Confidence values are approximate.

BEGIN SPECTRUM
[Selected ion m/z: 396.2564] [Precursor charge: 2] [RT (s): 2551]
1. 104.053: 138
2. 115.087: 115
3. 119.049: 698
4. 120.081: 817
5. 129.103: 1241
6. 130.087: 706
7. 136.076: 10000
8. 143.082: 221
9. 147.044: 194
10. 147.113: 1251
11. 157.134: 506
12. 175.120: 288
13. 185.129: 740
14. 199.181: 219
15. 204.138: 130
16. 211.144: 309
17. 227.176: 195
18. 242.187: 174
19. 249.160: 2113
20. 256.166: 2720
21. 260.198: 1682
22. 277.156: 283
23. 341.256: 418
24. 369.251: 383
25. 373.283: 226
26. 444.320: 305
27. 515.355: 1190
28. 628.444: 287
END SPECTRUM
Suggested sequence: YLAAILK - 0.70 / YIAALLK - 0.25
The sequence fits with Ile and with Leu.
Neutral mass: 790.498 Da
Assigned peaks, assuming the first:
- 115.087: int. AA-28
- 129.103: y1-18
- 130.087: y1-17
- 136.076: imm(Y)
- 143.082: int. AA
- 147.113: y1
- 157.134: int. LA-28
- 185.129: int. LA
- 199.181: int. IL-28
- 227.176: int. IL
- 242.187: y2-18
- 249.160: a2
- 256.166: int. LAA
- 260.198: y2
- 277.156: b2
- 369.251: int. LAAI
- 373.283: y3
- 444.320: y4
- 515.355: y5
- 628.444: y6

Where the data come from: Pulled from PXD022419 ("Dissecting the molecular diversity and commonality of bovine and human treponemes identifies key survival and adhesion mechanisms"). Experimental condition: material: cell pellet. Digestion: trypsin. The instrument in this experiment was Q Exactive.